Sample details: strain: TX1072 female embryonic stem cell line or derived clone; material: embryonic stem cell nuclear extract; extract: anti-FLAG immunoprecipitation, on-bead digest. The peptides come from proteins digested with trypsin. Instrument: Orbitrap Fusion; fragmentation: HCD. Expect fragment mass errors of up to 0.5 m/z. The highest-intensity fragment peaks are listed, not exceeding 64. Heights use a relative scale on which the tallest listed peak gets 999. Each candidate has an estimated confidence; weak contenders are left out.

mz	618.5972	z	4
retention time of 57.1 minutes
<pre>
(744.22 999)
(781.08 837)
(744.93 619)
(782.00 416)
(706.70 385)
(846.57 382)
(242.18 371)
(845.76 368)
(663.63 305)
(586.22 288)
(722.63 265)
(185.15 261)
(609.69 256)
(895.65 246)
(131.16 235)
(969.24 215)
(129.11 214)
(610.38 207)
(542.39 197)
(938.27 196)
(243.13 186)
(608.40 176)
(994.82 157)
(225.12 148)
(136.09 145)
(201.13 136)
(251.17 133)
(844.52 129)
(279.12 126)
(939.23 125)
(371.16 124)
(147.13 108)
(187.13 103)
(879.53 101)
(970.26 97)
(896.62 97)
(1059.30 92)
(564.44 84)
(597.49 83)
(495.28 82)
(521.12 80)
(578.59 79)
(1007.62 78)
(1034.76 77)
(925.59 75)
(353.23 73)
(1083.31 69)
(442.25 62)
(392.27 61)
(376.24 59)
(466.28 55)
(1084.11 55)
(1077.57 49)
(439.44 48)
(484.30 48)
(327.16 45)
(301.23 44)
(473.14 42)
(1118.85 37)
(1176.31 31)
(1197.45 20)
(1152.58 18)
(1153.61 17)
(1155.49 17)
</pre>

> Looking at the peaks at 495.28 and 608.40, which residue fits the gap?
Subtraction gives 113.12, which matches the residue mass of leucine or isoleucine (L/I) (113.08).

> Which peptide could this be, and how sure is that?
LQIELGKFKAEHDQLLLNYAK
Confidence: confident

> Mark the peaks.
147.13 y1 | 495.28 y4 | 608.40 y5 | 1077.57 y9 | 845.76 y14 2+ | 938.27 y16 2+ | 994.82 y17 2+ | 663.63 y17 3+ | 1059.30 y18 2+ | 706.70 y18 3+ | 744.22 y19 3+ | 242.18 b2 | 484.30 b4 | 597.49 b5 | 129.11 y1-H2O | 201.13 y2-NH3 | 225.12 b2-NH3 | 466.28 b4-H2O | 1118.85 b19-H2O 2+ | 327.16 a3 | 136.09 immonium Y

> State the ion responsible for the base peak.
The peak at m/z 744.22 is assigned to y19 3+, which represents the last 19 residues (IELGKFKAEHDQLLLNYAK), charge 3+.

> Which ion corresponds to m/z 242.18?
The m/z 242.18 peak is b2, meaning the first 2 residues (LQ), charge 1+.

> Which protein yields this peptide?
Lamin-B1 (Lmnb1, P14733), residues 104 to 124.